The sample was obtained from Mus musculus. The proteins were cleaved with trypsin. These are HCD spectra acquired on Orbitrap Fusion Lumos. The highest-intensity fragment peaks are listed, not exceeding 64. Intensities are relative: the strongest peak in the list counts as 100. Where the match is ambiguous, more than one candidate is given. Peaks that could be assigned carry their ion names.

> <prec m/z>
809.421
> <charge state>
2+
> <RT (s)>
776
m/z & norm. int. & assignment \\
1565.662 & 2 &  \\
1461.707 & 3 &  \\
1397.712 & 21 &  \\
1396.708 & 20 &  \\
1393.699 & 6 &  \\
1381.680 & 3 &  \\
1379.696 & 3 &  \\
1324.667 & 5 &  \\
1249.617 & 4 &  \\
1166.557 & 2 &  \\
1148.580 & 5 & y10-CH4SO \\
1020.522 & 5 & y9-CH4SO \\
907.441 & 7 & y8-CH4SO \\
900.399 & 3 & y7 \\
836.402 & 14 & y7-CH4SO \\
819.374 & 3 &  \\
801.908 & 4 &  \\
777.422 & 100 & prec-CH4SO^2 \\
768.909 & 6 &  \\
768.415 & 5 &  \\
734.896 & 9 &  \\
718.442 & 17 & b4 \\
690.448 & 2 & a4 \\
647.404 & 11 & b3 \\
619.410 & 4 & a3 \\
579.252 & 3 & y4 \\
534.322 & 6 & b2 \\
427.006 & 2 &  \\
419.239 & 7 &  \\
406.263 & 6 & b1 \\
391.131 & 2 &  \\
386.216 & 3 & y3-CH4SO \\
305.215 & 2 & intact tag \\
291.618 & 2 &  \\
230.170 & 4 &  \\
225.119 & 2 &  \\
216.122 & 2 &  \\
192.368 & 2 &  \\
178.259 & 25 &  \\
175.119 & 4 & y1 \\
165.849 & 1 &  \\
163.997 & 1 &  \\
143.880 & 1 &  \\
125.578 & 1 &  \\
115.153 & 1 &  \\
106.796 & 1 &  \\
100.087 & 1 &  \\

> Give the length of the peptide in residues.
11 residues in total.

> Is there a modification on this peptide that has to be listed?
Modified: yes (a TMTpro tag on the N-terminus and oxidation on M10).

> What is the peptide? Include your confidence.
[+304.2071]-TQLAPHSEQM[+15.9949]R
Estimated confidence: near certain

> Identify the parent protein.
Apolipoprotein A-I (Apoa1, Q00623), residues 184 to 194.

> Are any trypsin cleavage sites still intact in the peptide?
No.

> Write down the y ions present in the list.
y1, y4 and y7.

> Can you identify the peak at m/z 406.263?
The peak at m/z 406.263 belongs to b1, i.e. the first residue (T), charge 1+.